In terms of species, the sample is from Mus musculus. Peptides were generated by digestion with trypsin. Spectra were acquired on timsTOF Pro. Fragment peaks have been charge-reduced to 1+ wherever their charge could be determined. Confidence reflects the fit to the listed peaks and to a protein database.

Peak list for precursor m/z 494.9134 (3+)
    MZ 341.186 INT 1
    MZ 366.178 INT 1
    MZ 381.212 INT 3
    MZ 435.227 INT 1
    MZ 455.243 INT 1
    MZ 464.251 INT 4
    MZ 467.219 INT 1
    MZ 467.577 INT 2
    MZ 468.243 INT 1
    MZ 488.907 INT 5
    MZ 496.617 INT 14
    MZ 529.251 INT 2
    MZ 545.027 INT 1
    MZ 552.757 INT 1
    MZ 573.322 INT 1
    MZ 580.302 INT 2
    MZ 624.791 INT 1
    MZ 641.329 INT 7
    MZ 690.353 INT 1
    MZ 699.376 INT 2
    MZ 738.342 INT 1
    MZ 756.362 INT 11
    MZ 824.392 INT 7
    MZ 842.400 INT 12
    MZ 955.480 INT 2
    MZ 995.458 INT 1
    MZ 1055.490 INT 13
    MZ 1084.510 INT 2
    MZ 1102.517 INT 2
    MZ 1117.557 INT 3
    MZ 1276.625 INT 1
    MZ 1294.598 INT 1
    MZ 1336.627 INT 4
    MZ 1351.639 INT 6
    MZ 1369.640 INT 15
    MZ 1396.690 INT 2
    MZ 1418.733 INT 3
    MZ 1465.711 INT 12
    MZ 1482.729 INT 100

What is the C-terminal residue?
It is lysine (K).

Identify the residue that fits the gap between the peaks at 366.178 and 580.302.
The separation is 214.124, consistent with lysine (K) with hydroxyisobutyrylation at residue mass 214.132.

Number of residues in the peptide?
A total of 11 residues.

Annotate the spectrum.
381.212,y3 +YAK
641.329,y5 +LM[Oxidation]
756.362,y6 +D
1117.557,y8 +K[hydroxyisobutyryl]F
1369.640,y10 +DH
366.178,b3 +LDH
580.302,b4 +K[hydroxyisobutyryl]
842.400,b6 +FD
955.480,b7 +L
1102.517,b8 +M[Oxidation]
1336.627,b10 +YA
464.251,y4-CH4SO
738.342,y6-H2O
1351.639,y10-H2O
824.392,b6-H2O
1084.510,b8-H2O
488.907,precursor-H2O+++
1482.729,precursor
467.219,int. DHK[hydroxyisobutyryl]

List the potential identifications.
LDHK[hydroxyisobutyryl]FDLM[Oxidation]YAK, probability 90%

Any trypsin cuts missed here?
Missed sites: 0.

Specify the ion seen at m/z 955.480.
m/z 955.480 = b7; the first 7 residues (LDHKFDL), charge 1+.